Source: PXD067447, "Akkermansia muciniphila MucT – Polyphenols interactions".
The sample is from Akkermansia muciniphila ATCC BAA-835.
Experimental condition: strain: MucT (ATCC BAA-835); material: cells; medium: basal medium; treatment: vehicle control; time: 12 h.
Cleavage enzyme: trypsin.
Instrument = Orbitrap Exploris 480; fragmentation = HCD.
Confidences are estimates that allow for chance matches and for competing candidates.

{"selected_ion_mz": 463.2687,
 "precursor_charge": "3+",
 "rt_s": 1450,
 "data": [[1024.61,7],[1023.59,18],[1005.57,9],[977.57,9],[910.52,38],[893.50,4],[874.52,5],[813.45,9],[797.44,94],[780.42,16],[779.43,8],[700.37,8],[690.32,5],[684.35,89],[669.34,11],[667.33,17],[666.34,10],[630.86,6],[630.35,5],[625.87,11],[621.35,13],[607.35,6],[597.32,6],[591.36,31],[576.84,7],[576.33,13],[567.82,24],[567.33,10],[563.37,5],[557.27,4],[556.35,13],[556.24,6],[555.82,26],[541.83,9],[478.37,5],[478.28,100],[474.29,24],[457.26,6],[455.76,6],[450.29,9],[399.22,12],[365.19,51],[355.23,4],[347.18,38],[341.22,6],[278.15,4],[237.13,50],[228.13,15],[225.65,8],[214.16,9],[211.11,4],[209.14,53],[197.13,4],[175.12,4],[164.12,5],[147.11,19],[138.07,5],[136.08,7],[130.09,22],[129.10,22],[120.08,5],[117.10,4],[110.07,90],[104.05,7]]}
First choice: HVQILISRYMK
Chance of being right: 0.99
Modifications: none
Molecular formula: C63H106N18O15S
Theoretical neutral mass: 1386.7806 Da
Mass error: +2.7 ppm
Intensity explained: 81%
Backbone bonds with an ion: 10 of 10
Taxon: Akkermansia muciniphila
Order not fixed by the main ion series: none
Assignments:
* 104.05 = M immonium
* 110.07 = H immonium
* 129.10 = y1-H2O
* 130.09 = y1-NH3
* 136.08 = Y immonium
* 147.11 = y1
* 209.14 = a2
* 228.13 = int VQ
* 237.13 = b2
* 278.15 = y2
* 341.22 = int VQI
* 347.18 = b3-H2O
* 355.23 = int QIL
* 365.19 = b3
* 399.22 = y6^2
* 450.29 = a4
* 455.76 = y7^2
* 457.26 = precursor-H2O^3
* 474.29 = b8^2
* 478.28 = b4
* 555.82 = b9^2
* 563.37 = a5
* 567.33 = y9-H2O^2
* 567.82 = y9-NH3^2
* 576.33 = y9^2
* 591.36 = b5
* 597.32 = y4
* 621.35 = b10^2
* 625.87 = y10^2
* 666.34 = y5-H2O
* 667.33 = y5-NH3
* 684.35 = y5
* 797.44 = y6
* 893.50 = y7-NH3
* 910.52 = y7